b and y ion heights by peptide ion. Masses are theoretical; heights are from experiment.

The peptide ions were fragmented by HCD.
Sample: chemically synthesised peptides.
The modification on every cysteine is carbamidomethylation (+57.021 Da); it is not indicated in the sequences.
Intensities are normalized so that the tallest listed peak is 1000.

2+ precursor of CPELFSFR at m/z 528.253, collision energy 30
556.288(1000) (y4+)
798.414(784) (y6+)
448.237(736) (y7++)
669.372(727) (y5+)
387.133(456) (b3+)
409.219(431) (y3+)
895.467(366) (y7+)
258.091(171) (b2+)
175.119(112) (y1+)
500.217(102) (b4+)
322.187(79) (y2+)
278.648(21) (y4++)
647.286(19) (b5+)
335.190(6) (y5++)

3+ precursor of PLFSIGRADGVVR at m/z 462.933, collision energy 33
588.828(1000) (y11++)
645.370(578) (y12++)
515.294(265) (y10++)
211.144(185) (b2+)
175.119(146) (y1+)
430.277(116) (y4+)
616.341(48) (y6+)
471.778(45) (y9++)
358.213(23) (b3+)
415.236(21) (y8++)
545.304(18) (y5+)

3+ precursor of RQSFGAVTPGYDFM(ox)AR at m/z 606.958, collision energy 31
486.716(1000) (y8++)
647.326(900) (b6+)
746.394(800) (b7+)
972.424(799) (y8+)
847.442(657) (b8+)
875.372(463) (y7+)
424.225(339) (b8++)
655.287(229) (y5+)
818.350(200) (y6+)
540.260(198) (y4+)
576.289(164) (b5+)
537.240(112) (y9++)
175.119(51) (y1+)
1073.472(51) (y9+)
324.167(43) (b6++)
519.267(32) (b4+)
1001.516(29) (b10+)
373.701(28) (b7++)
246.156(26) (y2+)
393.191(26) (y3+)
288.648(12) (b5++)
328.147(9) (y5++)
285.167(7) (b2+)
501.262(7) (b10++)

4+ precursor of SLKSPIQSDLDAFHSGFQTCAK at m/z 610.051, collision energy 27
842.375(1000) (y15++)
684.804(462) (y12++)
898.409(459) (y8+)
741.346(391) (y13++)
746.360(365) (y20+++)
626.387(359) (b6+)
513.303(293) (b5+)
798.859(267) (y14++)
906.404(242) (y16++)
201.123(242) (b2+)
740.685(180) (b20+++)
627.290(177) (y11++)
1035.468(114) (y9+)
377.727(110) (b7++)
147.113(95) (y1+)
591.772(75) (y10++)
518.237(56) (y9++)
811.377(55) (y7+)
607.287(41) (y5+)
257.155(41) (b5++)
378.181(34) (y3+)
416.250(33) (b4+)
478.756(30) (b9++)

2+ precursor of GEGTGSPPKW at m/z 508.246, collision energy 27
527.298(1000) (y4+)
829.420(534) (y8+)
187.071(414) (b2+)
671.351(409) (y6+)
406.201(224) (b9++)
205.097(200) (y1+)
614.330(148) (y5+)
430.245(133) (y3+)
244.093(121) (b3+)
811.394(121) (b9+)
345.140(119) (b4+)
772.399(102) (y7+)
333.192(70) (y2+)
489.194(52) (b6+)
415.214(28) (y8++)
402.162(21) (b5+)
586.247(19) (b7+)
683.299(17) (b8+)
386.703(17) (y7++)
479.735(7) (y9++)
336.179(6) (y6++)
307.668(4) (y5++)

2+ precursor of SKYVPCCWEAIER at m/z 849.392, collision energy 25
1220.519(1000) (y9+)
478.266(367) (b4+)
610.763(179) (y9++)
379.198(147) (b3+)
216.134(141) (b2+)
1319.587(95) (y10+)
1482.650(70) (y11+)
660.297(59) (y10++)
488.283(36) (y4+)
1123.466(26) (y8+)
175.119(25) (y1+)
805.876(19) (y12++)
963.435(12) (y7+)
803.405(9) (y6+)
417.246(9) (y3+)
304.162(6) (y2+)

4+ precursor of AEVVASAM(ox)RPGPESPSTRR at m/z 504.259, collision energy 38
201.087(1000) (b2+)
352.196(475) (y6++)
539.271(454) (y15+++)
175.119(392) (y1+)
572.293(299) (y16+++)
300.155(251) (b3+)
542.281(245) (y10++)
808.402(214) (y15++)
515.591(170) (y14+++)
465.244(153) (y8++)
772.884(131) (y14++)
308.680(115) (y5++)
605.316(78) (y17+++)
616.353(60) (y5+)
486.581(53) (y13+++)
703.385(47) (y6+)
729.368(44) (y13++)
543.274(37) (b11++)
493.754(35) (y9++)
557.293(28) (b6+)
399.224(27) (b4+)
416.717(21) (y7++)

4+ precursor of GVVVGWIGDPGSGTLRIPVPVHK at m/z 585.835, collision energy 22
486.624(1000) (y14+++)
729.433(719) (y14++)
815.457(585) (y16++)
256.166(375) (b3+)
695.725(254) (y20+++)
728.748(209) (y21+++)
871.999(201) (y17++)
598.335(199) (b6+)
355.234(197) (b4+)
662.702(192) (y19+++)
581.669(147) (y17+++)
157.097(130) (b2+)
680.907(126) (y13++)
608.880(91) (y11++)
543.974(83) (y16+++)
652.396(82) (y12++)
643.695(73) (y18+++)
711.419(71) (b7+)
786.946(67) (y15++)
883.467(61) (b9+)
524.967(44) (y15+++)
412.255(40) (b5+)
147.113(25) (y1+)

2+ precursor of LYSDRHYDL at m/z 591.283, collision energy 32
905.411(1000) (y7+)
1068.474(372) (y8+)
525.736(370) (b8++)
534.741(335) (y8++)
772.374(295) (b6+)
277.155(117) (b2+)
635.315(115) (b5+)
703.352(109) (y5+)
386.690(94) (b6++)
818.379(86) (y6+)
453.209(83) (y7++)
468.222(83) (b7++)
247.129(68) (y2+)
1050.464(51) (b8+)
547.251(46) (y4+)
935.437(38) (b7+)
132.102(28) (y1+)
410.192(24) (y3+)
479.214(23) (b4+)
364.187(12) (b3+)

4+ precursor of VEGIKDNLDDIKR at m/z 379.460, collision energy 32
646.352(1000) (y5+)
303.214(962) (y2+)
208.653(738) (y3++)
531.325(733) (y4+)
175.119(684) (y1+)
416.298(585) (y3+)
558.804(412) (y9++)
229.118(235) (b2+)
988.506(219) (y8+)
266.166(172) (y4++)
323.680(147) (y5++)
873.479(144) (y7+)
759.436(129) (y6+)
494.757(110) (y8++)
429.574(71) (y11+++)
372.872(47) (y9+++)
437.243(43) (y7++)
756.389(42) (b7+)
643.857(40) (y11++)
286.140(39) (b3+)

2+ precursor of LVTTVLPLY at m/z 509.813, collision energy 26
182.081(1000) (y1+)
392.218(721) (y3+)
627.408(265) (b6+)
505.302(227) (y4+)
724.460(190) (b7+)
213.160(187) (b2+)
514.324(145) (b5+)
415.255(126) (b4+)
295.165(82) (y2+)

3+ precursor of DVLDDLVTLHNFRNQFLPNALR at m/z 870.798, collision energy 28
921.000(1000) (y15++)
970.534(747) (y16++)
1142.103(590) (y19++)
870.476(582) (y14++)
1084.590(513) (y18++)
813.934(473) (y13++)
215.103(454) (b2+)
1027.076(335) (y17++)
1198.645(269) (y20++)
745.405(235) (y12++)
671.325(185) (b6+)
558.241(170) (b5+)
443.214(124) (b4+)
175.119(112) (y1+)
770.393(102) (b7+)
328.187(99) (b3+)
688.383(85) (y11++)
570.336(80) (y5+)
1121.584(74) (b10+)

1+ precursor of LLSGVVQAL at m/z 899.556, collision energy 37
227.175(1000) (b2+)
470.297(569) (b5+)
371.229(490) (b4+)
132.102(467) (y1+)
314.207(207) (b3+)
331.198(111) (y3+)
203.139(96) (y2+)
569.366(92) (b6+)

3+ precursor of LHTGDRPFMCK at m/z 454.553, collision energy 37
251.150(1000) (b2+)
307.143(590) (y2+)
147.113(389) (y1+)
556.255(321) (y9++)
682.305(209) (y5+)
1010.455(134) (y8+)
419.707(133) (y6++)
505.731(120) (y8++)
438.184(119) (y3+)
585.252(103) (y4+)
1111.502(98) (y9+)
838.406(86) (y6+)
352.198(37) (b3+)